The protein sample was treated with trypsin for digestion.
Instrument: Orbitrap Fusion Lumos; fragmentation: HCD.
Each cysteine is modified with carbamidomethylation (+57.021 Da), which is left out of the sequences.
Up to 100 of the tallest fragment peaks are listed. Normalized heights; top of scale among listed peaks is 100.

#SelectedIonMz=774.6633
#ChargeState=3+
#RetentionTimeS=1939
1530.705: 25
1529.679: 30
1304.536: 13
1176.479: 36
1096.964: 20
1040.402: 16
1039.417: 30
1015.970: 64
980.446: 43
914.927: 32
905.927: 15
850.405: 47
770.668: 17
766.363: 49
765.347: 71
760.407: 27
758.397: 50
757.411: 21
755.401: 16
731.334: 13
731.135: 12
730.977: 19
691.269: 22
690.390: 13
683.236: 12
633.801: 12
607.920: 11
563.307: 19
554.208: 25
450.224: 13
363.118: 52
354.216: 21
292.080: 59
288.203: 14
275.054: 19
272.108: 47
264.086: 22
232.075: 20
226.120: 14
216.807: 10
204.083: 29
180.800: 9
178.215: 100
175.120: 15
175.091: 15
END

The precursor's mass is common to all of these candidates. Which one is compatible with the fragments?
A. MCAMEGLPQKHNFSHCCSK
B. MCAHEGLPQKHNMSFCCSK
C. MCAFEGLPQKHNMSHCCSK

A. Counting the matched b and y ions gives 12 for A, 5 for B and 6 for C.

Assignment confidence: 99%
Peak assignments:
- y12²⁺, 765.35
- y17²⁺, 1015.97
- b2, 292.08
- b3, 363.12
- y14²⁺, 850.41
- y16²⁺, 980.45
- y9, 1176.48
- y15²⁺, 914.93
- y12, 1529.68
- y8, 1039.42
- CA-CO internal, 204.08
- y4, 554.21
- a2, 264.09
- y5, 691.27
- PQK internal, 354.22
- CA internal, 232.08
- y15-H2O²⁺, 905.93
- PQ internal, 226.12